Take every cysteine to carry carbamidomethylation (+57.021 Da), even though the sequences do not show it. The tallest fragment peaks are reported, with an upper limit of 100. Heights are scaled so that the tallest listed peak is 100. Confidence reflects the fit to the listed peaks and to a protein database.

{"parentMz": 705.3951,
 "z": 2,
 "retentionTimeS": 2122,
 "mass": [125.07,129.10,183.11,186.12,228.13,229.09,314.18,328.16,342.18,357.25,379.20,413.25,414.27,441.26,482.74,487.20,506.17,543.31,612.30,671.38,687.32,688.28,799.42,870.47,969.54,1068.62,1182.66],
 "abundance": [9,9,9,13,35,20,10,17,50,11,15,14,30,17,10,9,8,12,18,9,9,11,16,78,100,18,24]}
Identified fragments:
ion	m/z
y1-H2O	129.10
b2	228.13
int NN	229.09
a3	314.18
int NNV	328.16
b3	342.18
y3	357.25
y4	414.27
y5	543.31
y6	671.38
y7	799.42
y8	870.47
y9	969.54
y10	1068.62
y11	1182.66
Candidates:
1. INNVVAQQEGPIK | probable
Formula: C61H104N18O20; Theoretical neutral mass: 1408.7674 Da; Precursor mass error: +5.8 ppm; Measured neutral mass: 1408.776 Da

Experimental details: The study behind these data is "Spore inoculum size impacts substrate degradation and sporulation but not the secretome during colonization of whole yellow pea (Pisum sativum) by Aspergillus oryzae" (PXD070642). Species listed for the study: Lathyrus oleraceus and Aspergillus oryzae RIB40. Experimental condition: material: aqueous extract of colonized pea; time: 7 days; medium: whole yellow pea (solid-state fermentation). The protein sample was treated with trypsin for digestion. The mass spectrometer used for acquisition was Orbitrap Exploris 480.